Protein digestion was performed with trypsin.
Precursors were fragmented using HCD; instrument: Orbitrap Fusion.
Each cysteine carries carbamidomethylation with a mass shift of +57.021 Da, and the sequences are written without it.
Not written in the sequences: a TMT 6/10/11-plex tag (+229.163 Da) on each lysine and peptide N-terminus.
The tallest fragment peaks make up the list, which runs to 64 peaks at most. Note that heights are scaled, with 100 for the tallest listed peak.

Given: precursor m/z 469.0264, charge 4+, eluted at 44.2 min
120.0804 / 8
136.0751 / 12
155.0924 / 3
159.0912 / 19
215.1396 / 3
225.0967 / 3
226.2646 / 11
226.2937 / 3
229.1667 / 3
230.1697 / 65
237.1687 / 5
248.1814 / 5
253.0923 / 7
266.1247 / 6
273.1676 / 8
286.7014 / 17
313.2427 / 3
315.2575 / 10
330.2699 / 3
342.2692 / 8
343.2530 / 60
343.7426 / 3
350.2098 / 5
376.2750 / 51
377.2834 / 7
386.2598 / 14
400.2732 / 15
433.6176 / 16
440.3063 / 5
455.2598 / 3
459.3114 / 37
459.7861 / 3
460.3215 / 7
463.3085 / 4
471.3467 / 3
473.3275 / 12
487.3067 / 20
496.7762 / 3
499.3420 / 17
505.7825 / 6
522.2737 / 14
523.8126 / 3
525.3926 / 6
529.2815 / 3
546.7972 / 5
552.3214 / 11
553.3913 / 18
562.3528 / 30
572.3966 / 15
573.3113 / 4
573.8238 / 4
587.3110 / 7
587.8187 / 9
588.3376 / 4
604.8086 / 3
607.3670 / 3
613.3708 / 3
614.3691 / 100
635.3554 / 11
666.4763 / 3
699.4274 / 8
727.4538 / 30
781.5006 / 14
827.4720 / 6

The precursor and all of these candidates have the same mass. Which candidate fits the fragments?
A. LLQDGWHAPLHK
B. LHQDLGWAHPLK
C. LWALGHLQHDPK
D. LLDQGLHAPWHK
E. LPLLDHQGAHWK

E
Per candidate, the matched b and y ions number 3 for A, 2 for B, 5 for C, 4 for D and 13 for E.

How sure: confident
Fragment matches: [(376.2750, "y(1)"), (562.3528, "y(2)"), (350.2098, "y(3)++"), (827.4720, "y(5)"), (546.7972, "y(7)++"), (343.2530, "b(1)"), (440.3063, "b(2)"), (553.3913, "b(3)"), (666.4763, "b(4)"), (781.5006, "b(5)"), (459.7861, "b(6)++"), (523.8126, "b(7)++"), (552.3214, "b(8)++"), (273.1676, "y(2)-NH3++"), (315.2575, "a(1)"), (525.3926, "a(3)"), (266.1247, "internal GAH"), (159.0912, "immonium W"), (230.1697, "whole tag")]